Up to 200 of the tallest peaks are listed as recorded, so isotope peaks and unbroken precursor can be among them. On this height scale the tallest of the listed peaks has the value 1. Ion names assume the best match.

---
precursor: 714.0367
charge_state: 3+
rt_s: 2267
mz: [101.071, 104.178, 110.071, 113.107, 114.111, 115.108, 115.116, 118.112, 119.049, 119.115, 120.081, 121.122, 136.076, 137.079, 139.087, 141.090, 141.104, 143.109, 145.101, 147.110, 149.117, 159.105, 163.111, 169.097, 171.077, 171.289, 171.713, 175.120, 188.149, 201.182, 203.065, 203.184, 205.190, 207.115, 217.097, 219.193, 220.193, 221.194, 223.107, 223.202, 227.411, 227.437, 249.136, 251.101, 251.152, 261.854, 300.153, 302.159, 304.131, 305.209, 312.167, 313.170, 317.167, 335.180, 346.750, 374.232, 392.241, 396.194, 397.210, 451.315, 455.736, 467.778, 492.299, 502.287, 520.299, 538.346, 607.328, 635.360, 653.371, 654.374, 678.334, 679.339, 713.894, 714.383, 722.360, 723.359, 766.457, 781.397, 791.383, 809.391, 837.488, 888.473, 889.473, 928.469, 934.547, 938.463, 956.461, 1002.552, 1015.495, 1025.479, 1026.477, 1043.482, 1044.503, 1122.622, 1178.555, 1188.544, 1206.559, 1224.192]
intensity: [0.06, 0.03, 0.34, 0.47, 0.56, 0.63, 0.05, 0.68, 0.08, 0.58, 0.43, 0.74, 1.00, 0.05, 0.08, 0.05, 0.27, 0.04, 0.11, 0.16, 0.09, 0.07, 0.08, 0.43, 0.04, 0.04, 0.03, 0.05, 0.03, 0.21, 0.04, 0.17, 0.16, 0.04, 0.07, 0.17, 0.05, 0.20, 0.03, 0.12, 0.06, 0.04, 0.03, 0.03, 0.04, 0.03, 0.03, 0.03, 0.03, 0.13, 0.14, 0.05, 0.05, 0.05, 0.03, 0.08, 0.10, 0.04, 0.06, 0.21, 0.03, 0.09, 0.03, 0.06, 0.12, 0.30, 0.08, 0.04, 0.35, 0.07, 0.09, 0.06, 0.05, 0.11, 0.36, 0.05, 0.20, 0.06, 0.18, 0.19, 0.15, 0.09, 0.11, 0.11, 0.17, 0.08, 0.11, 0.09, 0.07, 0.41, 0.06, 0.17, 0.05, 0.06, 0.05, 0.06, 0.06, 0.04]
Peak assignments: 101.071 Q immonium; 113.107 reporter; 114.111 reporter; 115.108 reporter; 115.116 reporter; 118.112 reporter; 119.115 reporter; 121.122 reporter; 136.076 Y immonium; 137.079 Y immonium isotope; 169.097 internal PA; 203.065 internal SD; 223.107 internal SY-CO; 251.101 internal SY; 300.153 internal AID; 305.209 cleaved tag; 392.241 b1; 451.315 y1; 467.778 y6++; 492.299 a2; 502.287 b2-H2O; 520.299 b2; 538.346 y2; 607.328 b3; 635.360 y3-H2O; 653.371 y3; 654.374 y3 isotope; 722.360 b4; 723.359 b4 isotope; 766.457 y4; 781.397 a5; 791.383 b5-H2O; 809.391 b5; 837.488 y5; 934.547 y6; 938.463 b6-H2O; 956.461 b6; 1015.495 a7; 1025.479 b7-H2O; 1026.477 b7-H2O isotope; 1043.482 b7; 1178.555 a8; 1188.544 b8-H2O; 1206.559 b8
Rank 1: (+304.21)-SQSDSFSYPAIDSK(+304.21) (confidence 99%)
Calculated monoisotopic mass: 2139.0945 Da
Precursor error: -2.9 ppm
Protein match: Serine/arginine repetitive matrix 2 (SRRM2, A0A452E7K6)
Protein positions: 1074-1087
Species: Capra hircus
Precursor neutral mass: 2139.088 Da
Residues the ladder does not order: none

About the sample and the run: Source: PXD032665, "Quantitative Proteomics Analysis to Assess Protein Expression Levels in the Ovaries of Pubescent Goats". Material from Capra hircus was analysed. Sample conditions: strain: Anhui white goat; material: ovary; itraq mix: prepubertal and pubertal ovaries. Proteolytic enzyme: trypsin. MS/MS acquired on Q Exactive HF.